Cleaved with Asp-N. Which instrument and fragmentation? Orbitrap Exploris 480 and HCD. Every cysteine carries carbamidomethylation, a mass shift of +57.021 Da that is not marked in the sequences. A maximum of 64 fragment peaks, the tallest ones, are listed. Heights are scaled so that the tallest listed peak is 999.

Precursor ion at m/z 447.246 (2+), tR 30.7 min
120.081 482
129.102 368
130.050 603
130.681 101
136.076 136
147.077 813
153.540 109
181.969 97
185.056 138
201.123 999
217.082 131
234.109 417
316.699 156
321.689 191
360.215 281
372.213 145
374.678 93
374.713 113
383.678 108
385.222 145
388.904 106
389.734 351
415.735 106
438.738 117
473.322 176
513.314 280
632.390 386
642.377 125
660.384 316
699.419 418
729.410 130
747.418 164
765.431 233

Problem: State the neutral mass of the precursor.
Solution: The neutral mass is 892.477 Da, from (m/z − 1.00728) × 2.

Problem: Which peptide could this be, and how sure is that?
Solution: DLRKFSQ
Probability: 99%

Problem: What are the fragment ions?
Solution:
120.081	immonium F
130.050	y1-NH3+
147.077	y1+
201.123	a2+
217.082	y2-NH3+
234.109	y2+
321.689	b5-H2O++
385.222	b3+
389.734	y6++
438.738	p-NH3++
513.314	b4+
632.390	a5+
642.377	b5-H2O+
660.384	b5+
729.410	b6-H2O+
747.418	b6+

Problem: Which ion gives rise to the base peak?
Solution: The ion a2+ gives the peak at m/z 201.123; it corresponds to the first 2 residues (DL), charge 1+, minus CO.

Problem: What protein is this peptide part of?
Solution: Ataxin-2-like protein (LOC113495904, A0A7E5VQT9), residues 430 to 436.

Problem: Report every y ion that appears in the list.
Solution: y1, y2 and y6.